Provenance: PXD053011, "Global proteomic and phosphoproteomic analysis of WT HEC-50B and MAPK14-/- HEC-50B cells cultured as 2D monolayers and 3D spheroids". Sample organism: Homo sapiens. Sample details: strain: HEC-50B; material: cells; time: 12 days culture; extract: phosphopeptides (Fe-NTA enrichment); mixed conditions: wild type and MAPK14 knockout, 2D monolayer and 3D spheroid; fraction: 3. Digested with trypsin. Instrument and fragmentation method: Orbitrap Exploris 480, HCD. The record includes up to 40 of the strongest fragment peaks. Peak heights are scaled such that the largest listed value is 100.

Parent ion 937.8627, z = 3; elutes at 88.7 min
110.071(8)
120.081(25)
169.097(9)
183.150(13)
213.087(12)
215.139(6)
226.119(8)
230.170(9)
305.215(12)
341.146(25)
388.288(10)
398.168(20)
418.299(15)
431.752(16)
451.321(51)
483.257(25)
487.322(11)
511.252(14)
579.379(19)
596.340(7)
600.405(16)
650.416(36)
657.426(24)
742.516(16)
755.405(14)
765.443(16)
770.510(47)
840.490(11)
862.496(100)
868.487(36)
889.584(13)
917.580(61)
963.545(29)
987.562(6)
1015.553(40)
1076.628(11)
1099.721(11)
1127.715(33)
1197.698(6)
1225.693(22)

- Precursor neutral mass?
  Mass (neutral) 2810.566 Da, computed as (m/z − 1.00728) × 3.

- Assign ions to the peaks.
  y1 +K(tmtpro) = 451.32, y2 +Q = 579.38, y3 +A = 650.42, y4 +D = 765.44, y5 +P = 862.50, y5 2+ = 431.75, y6 +T = 963.55, y7 +L = 1076.63, b1 +(tmtpro)-I = 418.30, b4 +S(ph)LG = 755.41, b5 +I = 868.49, b6 +F = 1015.55, b8 +PL = 1225.69, b2-H3PO4 = 487.32, b3-H3PO4 = 600.41, b4-H3PO4 = 657.43, b5-H3PO4 = 770.51, b6-H3PO4 = 917.58, b8-H3PO4 = 1127.72, a5 = 840.49, a6 = 987.56, a8 = 1197.70, internal PA = 169.10, internal PD = 213.09, internal LT = 215.14, internal PAG = 226.12, internal PAGD = 341.15, internal PAGDG = 398.17, internal PAGDGL = 511.25, immonium F = 120.08, whole tag = 305.22

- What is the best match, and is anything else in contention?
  {"(tmtpro)-IS(ph)LGIFPLPAGDGLLTPDAQK(tmtpro)": "very strong, 99%"}